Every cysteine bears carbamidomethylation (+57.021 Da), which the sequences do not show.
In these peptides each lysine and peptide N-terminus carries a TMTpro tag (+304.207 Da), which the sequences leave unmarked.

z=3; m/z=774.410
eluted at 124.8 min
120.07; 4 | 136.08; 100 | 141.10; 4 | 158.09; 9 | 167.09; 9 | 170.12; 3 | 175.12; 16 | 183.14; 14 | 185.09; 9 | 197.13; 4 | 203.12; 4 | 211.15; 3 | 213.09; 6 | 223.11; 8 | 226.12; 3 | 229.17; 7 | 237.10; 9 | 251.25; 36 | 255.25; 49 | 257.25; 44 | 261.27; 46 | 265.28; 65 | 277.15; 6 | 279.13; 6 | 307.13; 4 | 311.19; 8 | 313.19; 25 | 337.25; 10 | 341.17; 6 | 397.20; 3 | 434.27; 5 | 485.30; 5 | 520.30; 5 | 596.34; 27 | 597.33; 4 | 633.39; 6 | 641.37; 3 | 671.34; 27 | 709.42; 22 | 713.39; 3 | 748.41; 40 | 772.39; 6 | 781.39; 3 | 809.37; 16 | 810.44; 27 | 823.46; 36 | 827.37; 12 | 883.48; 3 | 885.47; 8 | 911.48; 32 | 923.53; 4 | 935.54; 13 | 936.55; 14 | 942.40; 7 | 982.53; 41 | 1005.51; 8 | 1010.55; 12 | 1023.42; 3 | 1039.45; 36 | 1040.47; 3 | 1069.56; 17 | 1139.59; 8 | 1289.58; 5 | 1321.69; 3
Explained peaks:
y1	175.12
y6	671.34
y7	772.39
y8	885.47
y9	982.53
y10	1069.56
b2	520.30
b3	633.39
b4	748.41
b5	911.48
b6	1010.55
b7	1139.59
y1-NH3	158.09
y5-NH3++	279.13
b9-H2O	1321.69
a5	883.48
imm Y	136.08
Possible sequences:
#1 QSLDYVELSPLTPSSPQR (99%)
Bonds covered: 12 of 17
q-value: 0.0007
Protein's organism: Cricetulus griseus
Measured neutral mass: 2320.208 Da
Order not shown by the fragments: Q1-S2, P13-Q17
Looks chimeric with: YQLNLPSYPDTECVYR (3+), giving b2 596.34, b3 709.42, b4 823.46, y6 827.37, b5 936.55, y7 942.40, y8 1039.45

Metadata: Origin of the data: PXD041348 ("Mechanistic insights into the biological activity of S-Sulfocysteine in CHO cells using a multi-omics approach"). Sample organism: Cricetulus griseus. Conditions of this sample: run type: fraction series; strain: CHO-K1 GS; material: cells; extract: tryptic peptides, high pH reversed-phase fraction; fraction: fraction 2. The digesting enzyme was trypsin. Run on timsTOF Pro.